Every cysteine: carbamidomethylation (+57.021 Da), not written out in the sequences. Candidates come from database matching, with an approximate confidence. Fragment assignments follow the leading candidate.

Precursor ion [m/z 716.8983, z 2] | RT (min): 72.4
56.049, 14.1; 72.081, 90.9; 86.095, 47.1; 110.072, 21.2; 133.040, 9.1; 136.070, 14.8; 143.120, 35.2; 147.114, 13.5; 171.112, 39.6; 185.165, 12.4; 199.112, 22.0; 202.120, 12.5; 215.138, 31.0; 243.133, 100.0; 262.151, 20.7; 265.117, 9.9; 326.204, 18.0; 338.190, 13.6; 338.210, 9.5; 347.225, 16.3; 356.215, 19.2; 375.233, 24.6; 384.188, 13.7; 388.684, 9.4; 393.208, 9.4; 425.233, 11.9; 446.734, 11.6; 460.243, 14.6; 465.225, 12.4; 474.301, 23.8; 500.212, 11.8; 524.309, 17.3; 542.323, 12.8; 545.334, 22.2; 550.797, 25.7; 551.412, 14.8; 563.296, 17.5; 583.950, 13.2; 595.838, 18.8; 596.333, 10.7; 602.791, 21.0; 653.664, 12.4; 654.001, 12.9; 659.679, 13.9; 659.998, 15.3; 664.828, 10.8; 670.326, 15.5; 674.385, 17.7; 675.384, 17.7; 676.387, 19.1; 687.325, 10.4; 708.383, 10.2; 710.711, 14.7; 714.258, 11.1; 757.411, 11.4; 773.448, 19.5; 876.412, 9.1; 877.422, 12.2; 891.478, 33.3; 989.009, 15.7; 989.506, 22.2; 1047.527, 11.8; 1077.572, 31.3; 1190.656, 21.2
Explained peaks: y1 +K (147.114) | y3 +SL (347.225) | y5 +ES (563.296) | y6 +I (676.387) | y8 +NT (891.478) | y10 +SV (1077.572) | y11 +L (1190.656) | y11^2 (595.838) | b2 +LE (243.133) | b3 +L (356.215) | b5 +SV (542.323) | b7 +NT (757.411) | b3-H2O (338.210) | b4-H2O (425.233) | b5-H2O (524.309) | a2 (215.138) | precursor-NH3^2 (708.383) | imm. V (72.081) | imm. L/I (86.095)
Best match: LELSVNTIESSLK
Est. probability: 99%
Modifications: none
Formula: C62H109N15O23
Calculated mass: 1431.7821 Da
Error: -0.0 ppm
Explained intensity: 42%
Backbone bonds with an ion: 7 of 12
Order taken from the database: L1-E2, S4-V5, N6-T7, E9-S10, S11-L12

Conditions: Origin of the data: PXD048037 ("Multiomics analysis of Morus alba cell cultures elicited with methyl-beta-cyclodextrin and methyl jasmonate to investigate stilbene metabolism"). The sample was sourced from Morus alba. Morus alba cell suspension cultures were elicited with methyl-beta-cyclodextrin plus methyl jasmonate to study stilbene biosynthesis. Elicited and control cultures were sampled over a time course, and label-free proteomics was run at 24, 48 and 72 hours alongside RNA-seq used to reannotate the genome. Experimental condition: material: suspension culture cells; extract: total protein, phenol extraction, tryptic digest; time: 72 h. Peptides were generated by digestion with trypsin. The instrument was 6550 iFunnel Q-TOF LC/MS, and the fragmentation method was CID.